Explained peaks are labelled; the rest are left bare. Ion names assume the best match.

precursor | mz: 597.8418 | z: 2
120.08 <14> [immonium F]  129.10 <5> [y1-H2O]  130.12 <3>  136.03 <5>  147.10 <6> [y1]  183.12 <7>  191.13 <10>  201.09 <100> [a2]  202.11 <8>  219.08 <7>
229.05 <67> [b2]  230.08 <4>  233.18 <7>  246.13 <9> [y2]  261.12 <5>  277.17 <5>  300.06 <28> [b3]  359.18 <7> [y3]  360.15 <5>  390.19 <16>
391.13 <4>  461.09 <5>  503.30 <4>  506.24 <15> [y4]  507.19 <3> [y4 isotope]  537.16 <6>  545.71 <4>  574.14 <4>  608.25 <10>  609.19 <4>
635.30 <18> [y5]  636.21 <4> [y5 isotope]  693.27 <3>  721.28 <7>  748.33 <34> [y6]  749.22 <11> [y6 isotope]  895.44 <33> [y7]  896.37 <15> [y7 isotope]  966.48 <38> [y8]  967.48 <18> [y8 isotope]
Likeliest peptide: DLAFLEFIVK [0.99]
Theoretical neutral mass: 1193.6696 Da | Precursor mass error: -0.5 ppm | Cleavages seen: 8 of 9 | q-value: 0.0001 | Protein: LD47550p (Dmel\CG1671, Q7JQT9) | Residues: 776-785 | Species: Drosophila melanogaster | Residues whose order the peaks leave open: D1-L2

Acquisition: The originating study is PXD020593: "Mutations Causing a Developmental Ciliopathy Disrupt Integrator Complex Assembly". Organisms in this study: Drosophila melanogaster and Homo sapiens. The study identifies INTS13 germline variants in families with an oral-facial-digital ciliopathy and tests how they affect Integrator complex assembly. These runs are affinity pull-downs from nuclear extracts of S2 cells expressing tagged wild-type INTS13, the two patient-derived INTS13 variants, or INTS15, compared with control pull-downs, to identify co-purifying Integrator subunits. Sample conditions: strain: S2. Protein cleavage by trypsin. For these measurements the instrument was Orbitrap Fusion. Fragment masses are of low resolution, good to about 0.5 m/z.